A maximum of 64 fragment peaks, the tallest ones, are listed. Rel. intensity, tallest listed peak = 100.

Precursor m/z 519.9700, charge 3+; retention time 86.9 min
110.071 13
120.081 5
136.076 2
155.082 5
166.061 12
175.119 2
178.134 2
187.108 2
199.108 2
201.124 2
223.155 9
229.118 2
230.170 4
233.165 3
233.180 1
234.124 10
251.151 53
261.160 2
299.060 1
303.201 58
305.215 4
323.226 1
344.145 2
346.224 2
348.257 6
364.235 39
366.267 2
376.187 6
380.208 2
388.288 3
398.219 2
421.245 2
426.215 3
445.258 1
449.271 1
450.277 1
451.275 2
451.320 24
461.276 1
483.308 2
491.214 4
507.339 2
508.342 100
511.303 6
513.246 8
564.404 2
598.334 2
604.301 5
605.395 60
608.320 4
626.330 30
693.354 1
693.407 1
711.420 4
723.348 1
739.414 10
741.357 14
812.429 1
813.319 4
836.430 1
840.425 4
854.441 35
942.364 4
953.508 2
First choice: IHLFDIDVPGK(tmtpro)
Estimated confidence: 99%
Close rivals: nothing close
PTMs: a TMTpro tag on K11 | Formula: C67[13C]7H117N15[15N]2O19 | Calculated mass: 1556.8887 Da | Precursor error: -0.4 ppm | Intensity explained: 83% | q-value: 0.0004 | From protein: Omega-amidase NIT2 (Nit2, Q497B0) | Residues: 113-123 | Taxon: Rattus norvegicus | Precursor neutral mass: 1556.888 Da
What each peak is: 110.071: imm. H, 120.081: imm. F, 155.082: int(PG), 201.124: int(DI-28), 223.155: a2, 229.118: int(DI), 233.165: int(LF-28), 251.151: b2, 261.160: int(LF), 303.201: y3(2+), 305.215: intact tag, 344.145: int(DID), 346.224: b3-18, 364.235: b3, 376.187: int(LFD), 398.219: int(HLF), 451.320: y1, 483.308: a4, 491.214: int(FDID), 508.342: y2, 511.303: b4, 513.246: int(HLFD), 598.334: a5, 605.395: y3, 608.320: b5-18, 626.330: b5, 711.420: a6, 739.414: b6, 836.430: b7-18, 854.441: b7, 953.508: b8

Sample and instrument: The sample comes from Rattus norvegicus. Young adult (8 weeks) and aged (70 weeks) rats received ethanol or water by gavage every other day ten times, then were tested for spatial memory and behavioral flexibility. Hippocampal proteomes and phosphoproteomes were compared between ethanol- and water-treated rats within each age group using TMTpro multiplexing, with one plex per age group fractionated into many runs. Digested with trypsin. Instrument for these spectra: Q Exactive HF.